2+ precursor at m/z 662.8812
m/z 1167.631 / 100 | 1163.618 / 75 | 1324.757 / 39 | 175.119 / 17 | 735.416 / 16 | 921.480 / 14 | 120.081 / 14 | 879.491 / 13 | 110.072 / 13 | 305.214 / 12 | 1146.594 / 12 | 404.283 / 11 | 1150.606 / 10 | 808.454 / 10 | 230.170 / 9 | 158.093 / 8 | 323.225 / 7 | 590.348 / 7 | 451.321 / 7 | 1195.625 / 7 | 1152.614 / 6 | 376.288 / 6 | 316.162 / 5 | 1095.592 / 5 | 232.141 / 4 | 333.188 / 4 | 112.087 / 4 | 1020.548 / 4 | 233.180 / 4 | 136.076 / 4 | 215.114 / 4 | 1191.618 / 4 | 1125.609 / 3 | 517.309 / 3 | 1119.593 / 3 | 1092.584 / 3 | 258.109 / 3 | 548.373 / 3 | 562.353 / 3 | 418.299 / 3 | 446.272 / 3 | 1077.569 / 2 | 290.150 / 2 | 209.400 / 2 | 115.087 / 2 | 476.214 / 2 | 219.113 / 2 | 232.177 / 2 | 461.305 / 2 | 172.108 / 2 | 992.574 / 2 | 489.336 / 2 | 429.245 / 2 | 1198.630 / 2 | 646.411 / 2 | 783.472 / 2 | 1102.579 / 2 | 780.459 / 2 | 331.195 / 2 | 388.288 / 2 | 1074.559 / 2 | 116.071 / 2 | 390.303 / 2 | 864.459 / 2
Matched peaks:
m/z 1324.757: p
m/z 175.119: y1
m/z 735.416: y7
m/z 921.480: y9
m/z 120.081: immonium F
m/z 879.491: b6
m/z 305.214: tag ion
m/z 404.283: b1
m/z 808.454: b5
m/z 158.093: y1-NH3
m/z 590.348: b3
m/z 376.288: a1
m/z 316.162: y3-NH3
m/z 232.141: y2
m/z 333.188: y3
m/z 112.087: immonium R-NH3
m/z 215.114: y2-NH3
m/z 517.309: y5
m/z 258.109: internal GEA
m/z 562.353: a3
m/z 446.272: y4
m/z 290.150: internal AFA
m/z 461.305: b2
m/z 992.574: b7
m/z 429.245: y4-NH3
m/z 780.459: a5
m/z 864.459: y8
Assignment: (tmtpro)-VGEAFALTGR
Assignment confidence: 99%
Runners-up: n/a
Modifications: a TMTpro tag on the N-terminus | Elemental formula: C53[13C]7H98N14[15N]2O17 | Monoisotopic mass: 1323.7471 Da | Precursor mass error: +0.5 ppm | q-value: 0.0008 | Organism: Homo sapiens | Neutral mass: 1323.748 Da

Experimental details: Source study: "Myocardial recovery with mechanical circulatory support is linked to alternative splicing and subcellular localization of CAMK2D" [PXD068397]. The sample was taken from Homo sapiens. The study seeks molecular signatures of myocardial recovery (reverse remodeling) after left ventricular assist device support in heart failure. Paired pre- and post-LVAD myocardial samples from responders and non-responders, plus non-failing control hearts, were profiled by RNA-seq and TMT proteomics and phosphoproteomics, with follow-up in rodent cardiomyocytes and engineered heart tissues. Proteins were subjected to digestion with trypsin. Recorded on Q Exactive HF-X. Processing: isotope clusters collapsed and converted to charge 1; other peaks left as measured.